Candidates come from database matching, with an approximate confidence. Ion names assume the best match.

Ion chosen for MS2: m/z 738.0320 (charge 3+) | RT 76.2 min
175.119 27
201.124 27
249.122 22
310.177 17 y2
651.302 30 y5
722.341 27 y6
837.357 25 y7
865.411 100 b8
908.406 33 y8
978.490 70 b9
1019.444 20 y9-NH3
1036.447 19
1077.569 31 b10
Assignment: GIHVDDIDLVVQADAPDEYK - 90%
PTMs: none
Chemical formula: C97H150N24O35
Monoisotopic mass: 2211.0695 Da
Mass error: +2.1 ppm
Intensity explained: 79%
Cleavages seen: 8 of 19
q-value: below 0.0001
Precursor neutral mass: 2211.074 Da

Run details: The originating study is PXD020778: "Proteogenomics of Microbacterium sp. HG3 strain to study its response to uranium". The sample was obtained from Microbacterium sp. Proteins were separated by SDS-PAGE, gel bands were excised and digested with trypsin, and peptides were analysed by nanoLC-MS/MS with a 180-min gradient on a Q Exactive HF. Sample details: strain: HG3. Digest: trypsin. Spectra were acquired on Q Exactive HF.